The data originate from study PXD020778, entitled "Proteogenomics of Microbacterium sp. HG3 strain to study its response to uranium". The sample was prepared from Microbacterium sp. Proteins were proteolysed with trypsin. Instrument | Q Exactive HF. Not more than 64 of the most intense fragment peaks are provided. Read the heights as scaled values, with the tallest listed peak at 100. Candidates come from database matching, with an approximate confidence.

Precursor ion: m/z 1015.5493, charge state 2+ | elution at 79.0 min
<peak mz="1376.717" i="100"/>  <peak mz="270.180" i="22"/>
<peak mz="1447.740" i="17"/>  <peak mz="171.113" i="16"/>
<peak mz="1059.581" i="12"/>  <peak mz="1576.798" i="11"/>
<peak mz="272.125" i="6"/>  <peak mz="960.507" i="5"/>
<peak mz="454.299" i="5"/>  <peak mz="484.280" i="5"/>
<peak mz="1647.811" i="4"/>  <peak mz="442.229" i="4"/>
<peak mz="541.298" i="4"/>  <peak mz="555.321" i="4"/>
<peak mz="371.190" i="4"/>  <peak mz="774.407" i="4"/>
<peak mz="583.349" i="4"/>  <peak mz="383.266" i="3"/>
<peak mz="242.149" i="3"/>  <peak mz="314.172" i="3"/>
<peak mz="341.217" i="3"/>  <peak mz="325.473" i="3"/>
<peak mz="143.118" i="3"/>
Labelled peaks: y13 = 1376.72, b3 = 270.18, y14 = 1447.74, b2 = 171.11, y10 = 1059.58, y15 = 1576.80, int. AEA = 272.13, y9 = 960.51, b5 = 454.30, y16 = 1647.81, int. EIQA = 442.23, int. EIQ = 371.19, y7 = 774.41, b6 = 583.35, b4 = 383.27, int. IQ = 242.15, int. IAE = 314.17, a2 = 143.12
ID: AVVIAEAPGYVSVASEIQAR (prob. 90%)
Modifications: none
Elemental formula: C90H148N24O29
Monoisotopic mass: 2029.0844 Da
Matched intensity: 92%
Bond coverage: 9 of 19
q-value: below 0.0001
Measured neutral mass: 2029.084 Da